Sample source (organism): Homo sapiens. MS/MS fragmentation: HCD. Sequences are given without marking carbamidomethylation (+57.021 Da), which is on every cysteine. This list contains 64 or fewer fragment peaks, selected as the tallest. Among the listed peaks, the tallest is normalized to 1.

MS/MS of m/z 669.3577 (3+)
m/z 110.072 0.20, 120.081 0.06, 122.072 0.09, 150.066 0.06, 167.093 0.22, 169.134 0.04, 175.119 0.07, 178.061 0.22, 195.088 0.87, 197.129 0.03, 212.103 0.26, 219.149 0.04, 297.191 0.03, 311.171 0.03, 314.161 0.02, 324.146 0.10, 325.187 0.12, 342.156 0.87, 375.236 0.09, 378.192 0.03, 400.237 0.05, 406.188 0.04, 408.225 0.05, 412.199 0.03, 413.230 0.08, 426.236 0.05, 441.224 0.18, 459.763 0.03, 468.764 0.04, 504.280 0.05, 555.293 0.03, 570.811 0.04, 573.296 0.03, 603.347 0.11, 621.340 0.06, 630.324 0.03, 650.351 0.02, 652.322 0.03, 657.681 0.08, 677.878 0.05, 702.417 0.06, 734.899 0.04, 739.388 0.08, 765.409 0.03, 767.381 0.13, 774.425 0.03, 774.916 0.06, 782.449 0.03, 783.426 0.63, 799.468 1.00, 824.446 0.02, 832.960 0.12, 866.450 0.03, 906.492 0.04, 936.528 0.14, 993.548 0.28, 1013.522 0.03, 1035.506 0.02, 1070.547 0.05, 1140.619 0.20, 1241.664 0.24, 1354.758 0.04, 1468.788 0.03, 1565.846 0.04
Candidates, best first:
  GHFVPNITFGHPVVESLR - near certain, 99%
Precursor error: -1.1 ppm
Precursor neutral mass: 2005.051 Da
Annotated peaks: {"110.07": "imm H", "120.08": "imm F", "167.09": "a2", "169.13": "int VP-CO", "175.12": "y1", "195.09": "b2", "197.13": "int VP", "212.10": "int PN", "311.17": "int VPN", "314.16": "a3", "324.15": "b3-H2O", "325.19": "int PNI", "342.16": "b3", "375.24": "y3", "400.24": "y7++", "413.23": "a4", "426.24": "int PNIT", "441.22": "b4", "459.76": "y8-H2O++", "468.76": "y8++", "504.28": "y4", "570.81": "y10++", "603.35": "y5", "621.34": "y11++", "630.32": "int PNITFG", "650.35": "y17+++", "652.32": "b6", "677.88": "y12++", "702.42": "y6", "734.90": "y13++", "765.41": "b7", "774.43": "y14-H2O++", "774.92": "y14-NH3++", "783.43": "y14++", "799.47": "y7", "824.45": "y15-NH3++", "832.96": "y15++", "866.45": "b8", "906.49": "y16++", "936.53": "y8", "993.55": "y9", "1013.52": "b9", "1070.55": "b10", "1140.62": "y10", "1241.66": "y11", "1354.76": "y12", "1468.79": "y13", "1565.85": "y14"}